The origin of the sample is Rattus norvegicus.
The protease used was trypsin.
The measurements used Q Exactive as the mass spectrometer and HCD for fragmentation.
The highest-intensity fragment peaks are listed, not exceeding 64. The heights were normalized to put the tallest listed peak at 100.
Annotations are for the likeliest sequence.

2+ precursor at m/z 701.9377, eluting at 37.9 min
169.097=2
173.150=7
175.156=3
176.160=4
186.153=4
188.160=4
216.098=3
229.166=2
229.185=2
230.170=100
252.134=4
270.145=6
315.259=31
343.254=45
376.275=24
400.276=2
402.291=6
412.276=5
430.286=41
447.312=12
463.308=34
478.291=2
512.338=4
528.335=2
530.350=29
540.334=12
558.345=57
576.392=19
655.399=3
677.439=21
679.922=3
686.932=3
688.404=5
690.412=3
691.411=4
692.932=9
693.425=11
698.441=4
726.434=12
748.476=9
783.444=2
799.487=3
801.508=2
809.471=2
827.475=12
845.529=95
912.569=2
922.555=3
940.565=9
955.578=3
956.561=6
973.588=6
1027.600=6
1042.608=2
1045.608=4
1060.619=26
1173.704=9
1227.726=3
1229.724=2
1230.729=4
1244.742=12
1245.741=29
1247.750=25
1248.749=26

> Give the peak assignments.
169.097 -> int(PA), 216.098 -> int(SQ), 230.170 -> whole tag, 252.134 -> int(PAT-H2O), 270.145 -> int(PAT), 315.259 -> a1, 343.254 -> b1, 376.275 -> y1, 402.291 -> a2, 412.276 -> b2-H2O, 430.286 -> b2, 463.308 -> y2, 478.291 -> y7-H2O++, 530.350 -> a3, 540.334 -> b3-H2O, 558.345 -> b3, 576.392 -> y3, 655.399 -> b4, 677.439 -> y4, 692.932 -> parent-H2O++, 693.425 -> parent-NH3++, 698.441 -> a5, 726.434 -> b5, 748.476 -> y5, 799.487 -> a6, 809.471 -> b6-H2O, 827.475 -> b6, 845.529 -> y6, 912.569 -> a7, 922.555 -> b7-H2O, 940.565 -> b7, 955.578 -> y7-H2O, 956.561 -> y7-NH3, 973.588 -> y7, 1027.600 -> b8, 1042.608 -> y8-H2O, 1060.619 -> y8

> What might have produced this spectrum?
[+229.1629]-LSQPATLSK[+229.1629] (almost certain)